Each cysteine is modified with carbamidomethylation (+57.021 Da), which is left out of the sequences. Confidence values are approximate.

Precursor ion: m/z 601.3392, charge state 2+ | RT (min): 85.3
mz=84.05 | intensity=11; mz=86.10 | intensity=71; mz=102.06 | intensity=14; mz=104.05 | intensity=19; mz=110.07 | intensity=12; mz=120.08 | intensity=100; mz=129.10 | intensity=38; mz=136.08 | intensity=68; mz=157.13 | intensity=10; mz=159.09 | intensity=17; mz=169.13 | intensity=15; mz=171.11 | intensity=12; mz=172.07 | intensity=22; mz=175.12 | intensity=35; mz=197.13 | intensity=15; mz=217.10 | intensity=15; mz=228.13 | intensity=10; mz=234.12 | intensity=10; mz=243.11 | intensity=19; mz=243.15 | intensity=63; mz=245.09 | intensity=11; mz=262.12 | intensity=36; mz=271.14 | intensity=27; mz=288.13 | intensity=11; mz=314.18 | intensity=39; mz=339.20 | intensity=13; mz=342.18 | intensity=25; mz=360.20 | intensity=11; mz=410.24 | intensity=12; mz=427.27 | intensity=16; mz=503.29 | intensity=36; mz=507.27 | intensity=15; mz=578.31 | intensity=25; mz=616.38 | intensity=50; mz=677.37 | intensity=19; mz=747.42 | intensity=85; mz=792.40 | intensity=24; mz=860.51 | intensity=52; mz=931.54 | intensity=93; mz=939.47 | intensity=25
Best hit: GGGVALMLTNLR
How sure: leaning, 65%
Next best: GGGVALMLTNIR (doubtful, 35%)
The sequence fits with Ile and with Leu.
Precursor neutral mass: 1200.664 Da
Interpreted peaks, taking the likeliest candidate:
mz=84.05 | intensity=11 | ion=?; mz=86.10 | intensity=71 | ion=Imm-L/I; mz=102.06 | intensity=14 | ion=?; mz=104.05 | intensity=19 | ion=Imm-M; mz=110.07 | intensity=12 | ion=?; mz=120.08 | intensity=100 | ion=?; mz=129.10 | intensity=38 | ion=?; mz=136.08 | intensity=68 | ion=?; mz=157.13 | intensity=10 | ion=?; mz=159.09 | intensity=17 | ion=?; mz=169.13 | intensity=15 | ion=?; mz=171.11 | intensity=12 | ion=internal VA; mz=172.07 | intensity=22 | ion=b3; mz=175.12 | intensity=35 | ion=y1; mz=197.13 | intensity=15 | ion=?; mz=217.10 | intensity=15 | ion=?; mz=228.13 | intensity=10 | ion=internal NL; mz=234.12 | intensity=10 | ion=?; mz=243.11 | intensity=19 | ion=?; mz=243.15 | intensity=63 | ion=a4; mz=245.09 | intensity=11 | ion=?; mz=262.12 | intensity=36 | ion=?; mz=271.14 | intensity=27 | ion=b4; mz=288.13 | intensity=11 | ion=?; mz=314.18 | intensity=39 | ion=a5; mz=339.20 | intensity=13 | ion=?; mz=342.18 | intensity=25 | ion=b5; mz=360.20 | intensity=11 | ion=?; mz=410.24 | intensity=12 | ion=?; mz=427.27 | intensity=16 | ion=?; mz=503.29 | intensity=36 | ion=y4; mz=507.27 | intensity=15 | ion=?; mz=578.31 | intensity=25 | ion=?; mz=616.38 | intensity=50 | ion=y5; mz=677.37 | intensity=19 | ion=?; mz=747.42 | intensity=85 | ion=y6; mz=792.40 | intensity=24 | ion=?; mz=860.51 | intensity=52 | ion=y7; mz=931.54 | intensity=93 | ion=y8; mz=939.47 | intensity=25 | ion=?
Probable co-eluting peptide: FNFDVAFGGAR [z=2] - 262.12 b2, 360.20 y4, 507.27 y5, 578.31 y6, 677.37 y7, 792.40 y8, 939.47 y9

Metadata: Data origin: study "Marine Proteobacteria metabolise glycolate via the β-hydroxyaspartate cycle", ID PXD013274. Taxonomy: Paracoccus denitrificans PD1222. Sample details: strain: PD1222; material: cells; time: mid-exponential phase; extract: SDS lysate, tryptic peptides (SP3). Proteins were proteolysed with trypsin. Spectra from Q Exactive.